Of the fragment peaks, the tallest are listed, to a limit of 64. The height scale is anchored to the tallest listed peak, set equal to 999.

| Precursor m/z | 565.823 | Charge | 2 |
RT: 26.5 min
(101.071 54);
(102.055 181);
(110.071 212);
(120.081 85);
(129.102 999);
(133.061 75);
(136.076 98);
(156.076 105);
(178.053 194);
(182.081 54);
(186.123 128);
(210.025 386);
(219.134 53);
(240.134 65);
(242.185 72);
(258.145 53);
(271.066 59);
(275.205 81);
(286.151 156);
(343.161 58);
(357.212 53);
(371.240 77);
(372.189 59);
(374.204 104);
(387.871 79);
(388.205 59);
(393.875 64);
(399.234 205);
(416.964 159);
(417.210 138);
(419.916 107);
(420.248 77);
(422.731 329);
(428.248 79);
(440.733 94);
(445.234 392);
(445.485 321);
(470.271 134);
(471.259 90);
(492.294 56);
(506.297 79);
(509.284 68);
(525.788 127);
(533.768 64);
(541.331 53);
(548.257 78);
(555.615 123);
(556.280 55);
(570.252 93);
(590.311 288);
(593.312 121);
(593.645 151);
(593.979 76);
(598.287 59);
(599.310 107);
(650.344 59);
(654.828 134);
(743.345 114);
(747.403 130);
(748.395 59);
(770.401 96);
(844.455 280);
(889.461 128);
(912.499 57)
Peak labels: y1-H2O 102.06, y2 219.13, b2 242.19, y5-H2O++ 258.15, b3 357.21, b4 428.25, y9++ 445.23, b10++ 506.30, y10++ 509.28, b5 541.33, y6 590.31, y9 889.46
Putative IDs: {"LKDAIGEGKVT": 0.98}
Modified residues: none
Monoisotopic mass: 1129.6343 Da
Share of listed intensity explained: 18%
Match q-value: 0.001
Protein's organism: Homo sapiens
Cleavage: one end was not made by the enzyme
Order not fixed by the main ion series: G6-K9

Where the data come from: This one is from Homo sapiens. Digestion: chymotrypsin. MS/MS on Q Exactive Plus, fragmentation by HCD.